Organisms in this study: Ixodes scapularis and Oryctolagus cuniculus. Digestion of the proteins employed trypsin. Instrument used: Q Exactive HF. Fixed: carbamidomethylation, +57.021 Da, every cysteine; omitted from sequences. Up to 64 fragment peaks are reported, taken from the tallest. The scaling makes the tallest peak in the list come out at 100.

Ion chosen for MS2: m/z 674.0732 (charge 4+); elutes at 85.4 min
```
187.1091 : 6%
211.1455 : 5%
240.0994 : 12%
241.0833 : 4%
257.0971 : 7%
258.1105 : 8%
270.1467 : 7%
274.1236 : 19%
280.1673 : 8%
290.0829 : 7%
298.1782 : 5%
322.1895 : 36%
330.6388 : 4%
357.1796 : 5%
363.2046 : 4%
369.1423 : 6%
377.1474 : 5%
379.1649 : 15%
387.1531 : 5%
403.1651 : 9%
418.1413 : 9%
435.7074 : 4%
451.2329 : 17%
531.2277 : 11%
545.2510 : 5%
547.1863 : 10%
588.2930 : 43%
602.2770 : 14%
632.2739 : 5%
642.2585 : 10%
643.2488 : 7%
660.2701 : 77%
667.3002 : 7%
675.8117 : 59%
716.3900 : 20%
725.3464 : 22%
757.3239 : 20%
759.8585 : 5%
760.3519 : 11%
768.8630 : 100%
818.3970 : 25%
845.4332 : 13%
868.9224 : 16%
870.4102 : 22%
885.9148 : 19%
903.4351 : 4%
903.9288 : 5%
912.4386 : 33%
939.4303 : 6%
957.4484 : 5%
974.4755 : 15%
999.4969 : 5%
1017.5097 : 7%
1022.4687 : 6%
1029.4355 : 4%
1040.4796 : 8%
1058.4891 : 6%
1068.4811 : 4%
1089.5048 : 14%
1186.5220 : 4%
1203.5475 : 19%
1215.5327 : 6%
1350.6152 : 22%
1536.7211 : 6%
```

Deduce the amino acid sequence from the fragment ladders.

The precursor m/z of 674.0732 at charge 4+ translates to a neutral mass of 2692.264 Da.

y ions: C-terminus first, starting mass water plus a proton (19.018):
y2 322.1895: +303.1717 = a gap that fits F + R (order open)
y3 451.2329: +129.0434 = E
y4 588.2930: +137.0601 = H
y5 716.3900: +128.0970 = K
y6 845.4332: +129.0432 = E
y7 974.4755: +129.0423 = E
y8 1089.5048: +115.0293 = D
y9 1203.5475: +114.0427 = N
y10 1350.6152: +147.0677 = F
y12 1536.7211: +186.1059 = a gap that fits S + V (order open)
From the end of the y ladder to the whole peptide (MH+): 1156.55 = unidentified residues

b series, N-terminal residue first, counted from a proton (1.007):
b2 274.1236: +273.1163 = a gap that fits C(+57.02) + L/I, or S + W (order open)
b3 403.1651: +129.0415 = E
b4 531.2277: +128.0626 = Q
b5 660.2701: +129.0424 = E
b6 757.3239: +97.0538 = P
b7 870.4102: +113.0863 = L/I
b8 957.4484: +87.0382 = S
b9 1058.4891: +101.0407 = T

Joining the ladders at b 1058.4891 and y 1536.7211: 99.07 = V

These singly charged ions give only part of the sequence: (273.1163 Da)EQEPLSTV(186.1059 Da)FNDEEKHE(303.1717 Da). L is written for L/I.

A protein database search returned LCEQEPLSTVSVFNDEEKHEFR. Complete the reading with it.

Gap 273.1163 -> LC[Carbamidomethyl] (273.115)
Gap 186.1059 -> SV (186.100)
Gap 303.1717 -> FR (303.170)
Whole peptide: calculated 2692.244 Da, measured 2692.264.

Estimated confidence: firm
Peaks accounted for: internal VS at 187.1091, internal PL at 211.1455, internal EQ-H2O at 240.0994, internal EQ at 258.1105, b2 at 274.1236, internal PLS-H2O at 280.1673, internal CE at 290.0829, internal PLS at 298.1782, y2 at 322.1895, internal EQE-H2O at 369.1423, internal FND at 377.1474, internal EQE at 387.1531, b3 at 403.1651, internal CEQ at 418.1413, y3 at 451.2329, b4 at 531.2277, y8++ at 545.2510, internal CEQE at 547.1863, y4 at 588.2930, y9++ at 602.2770, a5 at 632.2739, b5-H2O at 642.2585, b5-NH3 at 643.2488, b5 at 660.2701, y10-NH3++ at 667.3002, y10++ at 675.8117, y5 at 716.3900, y11++ at 725.3464, b6 at 757.3239, y12-H2O++ at 759.8585, y12-NH3++ at 760.3519, y12++ at 768.8630, y13++ at 818.3970, y6 at 845.4332, y14++ at 868.9224, b7 at 870.4102, y15-H2O++ at 903.4351, y15-NH3++ at 903.9288, y15++ at 912.4386, b8-H2O at 939.4303, b8 at 957.4484, y7 at 974.4755, y17++ at 1017.5097, b9-H2O at 1040.4796, b9 at 1058.4891, y8 at 1089.5048, y9-NH3 at 1186.5220, y9 at 1203.5475, y10 at 1350.6152, y12 at 1536.7211